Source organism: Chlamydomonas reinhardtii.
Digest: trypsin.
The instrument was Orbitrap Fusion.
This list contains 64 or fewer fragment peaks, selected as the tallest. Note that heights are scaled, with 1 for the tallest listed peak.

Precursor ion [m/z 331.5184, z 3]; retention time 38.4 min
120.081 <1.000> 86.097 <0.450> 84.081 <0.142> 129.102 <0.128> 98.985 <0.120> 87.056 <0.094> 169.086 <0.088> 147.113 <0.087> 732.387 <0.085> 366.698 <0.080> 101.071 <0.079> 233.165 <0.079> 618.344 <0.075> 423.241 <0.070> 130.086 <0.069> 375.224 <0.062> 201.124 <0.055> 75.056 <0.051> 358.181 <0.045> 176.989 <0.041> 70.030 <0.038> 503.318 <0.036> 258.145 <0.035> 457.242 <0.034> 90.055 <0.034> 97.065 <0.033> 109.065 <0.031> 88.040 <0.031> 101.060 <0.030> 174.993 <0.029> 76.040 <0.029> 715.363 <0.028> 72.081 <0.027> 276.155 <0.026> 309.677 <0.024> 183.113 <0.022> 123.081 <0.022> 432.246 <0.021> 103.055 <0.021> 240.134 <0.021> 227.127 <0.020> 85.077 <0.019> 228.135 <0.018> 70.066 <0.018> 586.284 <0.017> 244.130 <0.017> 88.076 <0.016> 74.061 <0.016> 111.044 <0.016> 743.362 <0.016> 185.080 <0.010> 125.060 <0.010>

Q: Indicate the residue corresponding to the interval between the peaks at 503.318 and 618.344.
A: Observed 115.026, residue mass 115.027, matched to aspartate (D).

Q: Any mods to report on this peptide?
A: None.

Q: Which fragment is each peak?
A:
* 147.11 = y1 +K
* 74.06 = y1++
* 276.16 = y2 +E
* 375.22 = y3 +V
* 503.32 = y4 +K
* 618.34 = y5 +D
* 309.68 = y5++
* 732.39 = y6 +N
* 366.70 = y6++
* 423.24 = y7++ +L
* 129.10 = y1-H2O
* 130.09 = y1-NH3
* 258.15 = y2-H2O
* 715.36 = y6-NH3
* 233.17 = a2
* 228.14 = internal-LN
* 244.13 = internal-DK
* 457.24 = internal-NDKV
* 72.08 = immonium V
* 84.08 = immonium K-NH3
* 86.10 = immonium L/I
* 87.06 = immonium N
* 88.04 = immonium D
* 120.08 = immonium F

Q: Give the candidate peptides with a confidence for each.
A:
1. FLNDKVEK | 0.99